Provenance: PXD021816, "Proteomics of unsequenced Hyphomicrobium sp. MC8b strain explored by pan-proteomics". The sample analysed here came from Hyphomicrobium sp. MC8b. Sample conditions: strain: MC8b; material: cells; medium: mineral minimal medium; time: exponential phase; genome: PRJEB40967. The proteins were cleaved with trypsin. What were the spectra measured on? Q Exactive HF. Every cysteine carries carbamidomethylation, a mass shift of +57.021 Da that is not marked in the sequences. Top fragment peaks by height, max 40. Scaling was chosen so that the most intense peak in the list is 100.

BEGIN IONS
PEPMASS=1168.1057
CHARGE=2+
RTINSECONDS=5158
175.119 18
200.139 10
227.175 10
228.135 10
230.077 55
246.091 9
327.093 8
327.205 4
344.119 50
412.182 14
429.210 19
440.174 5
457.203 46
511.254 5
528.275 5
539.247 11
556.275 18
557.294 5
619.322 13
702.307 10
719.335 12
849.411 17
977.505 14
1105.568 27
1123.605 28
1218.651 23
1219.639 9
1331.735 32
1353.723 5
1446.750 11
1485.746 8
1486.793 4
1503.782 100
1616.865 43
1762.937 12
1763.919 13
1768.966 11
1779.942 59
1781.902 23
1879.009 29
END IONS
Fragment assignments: 175.119 [y1], 200.139 [internal NI-CO], 227.175 [internal LI], 228.135 [internal NI], 230.077 [b2], 327.093 [b3-NH3], 327.205 [internal NIV], 344.119 [b3], 429.210 [a4], 440.174 [b4-NH3], 457.203 [b4], 528.275 [a5], 539.247 [b5-NH3], 556.275 [b5], 619.322 [y5], 702.307 [b6-NH3], 719.335 [b6], 849.411 [y7], 977.505 [y8], 1105.568 [y9], 1218.651 [y10], 1331.735 [y11], 1446.750 [y12], 1486.793 [b13], 1503.782 [y13], 1616.865 [y14], 1779.942 [y15], 1879.009 [y16]
Hits: {"NDNIVYIGDLIQKTEAEMLR": "99%"}
Modified residues: none | Molecular formula: C101H167N27O34S | Calculated mass: 2334.1889 Da | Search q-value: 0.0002 | Residues whose order the peaks leave open: N1-D2, T14-E15, A16-L19